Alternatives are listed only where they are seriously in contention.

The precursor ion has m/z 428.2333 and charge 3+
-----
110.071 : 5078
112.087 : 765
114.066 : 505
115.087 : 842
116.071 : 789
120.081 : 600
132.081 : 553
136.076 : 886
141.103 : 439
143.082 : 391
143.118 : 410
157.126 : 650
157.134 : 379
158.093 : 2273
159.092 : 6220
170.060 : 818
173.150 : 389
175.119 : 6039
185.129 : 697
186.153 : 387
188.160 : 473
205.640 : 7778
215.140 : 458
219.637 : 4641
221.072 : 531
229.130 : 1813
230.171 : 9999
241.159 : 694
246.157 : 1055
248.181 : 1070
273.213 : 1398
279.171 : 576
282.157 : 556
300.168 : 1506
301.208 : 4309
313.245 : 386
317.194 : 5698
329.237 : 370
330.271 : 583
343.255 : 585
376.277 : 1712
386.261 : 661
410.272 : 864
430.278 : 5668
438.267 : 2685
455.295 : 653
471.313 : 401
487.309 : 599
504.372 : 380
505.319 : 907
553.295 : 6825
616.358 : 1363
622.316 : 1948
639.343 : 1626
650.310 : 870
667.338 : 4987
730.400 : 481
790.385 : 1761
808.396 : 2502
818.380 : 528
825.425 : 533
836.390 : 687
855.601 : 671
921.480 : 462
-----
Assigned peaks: y1 at 175.119 | y2 at 246.157 | y3 at 317.194 | y4 at 430.278 | y5 at 616.358 | y6 at 730.400 | b1 at 301.208 | b2 at 438.267 | b2(2+) at 219.637 | b3 at 553.295 | b4 at 667.338 | y1-NH3 at 158.093 | y2-NH3 at 229.130 | y3-NH3 at 300.168 | b4-NH3 at 650.310 | b5-NH3 at 836.390 | a1 at 273.213 | a2 at 410.272 | a4 at 639.343 | int(AA-CO) at 115.087 | int(AA) at 143.082 | int(LA-CO) at 157.134 | int(LA) at 185.129 | H immonium at 110.071 | R-NH3 immonium at 112.087 | W immonium at 159.092 | whole tag at 230.171
First choice: [+229.1629]-AHDNWLAAR
Confidence: 0.99
Calculated mass: 1281.6781 Da | Share of listed intensity explained: 70% | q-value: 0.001 | Species: Homo sapiens | Neutral mass: 1281.678 Da

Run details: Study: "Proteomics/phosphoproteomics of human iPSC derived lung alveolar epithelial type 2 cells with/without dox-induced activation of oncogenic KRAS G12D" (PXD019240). Organism of origin: Homo sapiens. The sample: strain: iPSC line with NKX2-1 GFP and SFTPC tdTomato reporters; material: iPSC-derived alveolar epithelial type 2 cells; genotype: doxycycline-inducible KRAS G12D in AAVS1; extract: whole proteome; tmt mix: doxycycline vs vehicle. Proteolytic enzyme: trypsin. Acquisition was done on Q Exactive HF-X. Note that fragments of known charge are reported as if singly charged.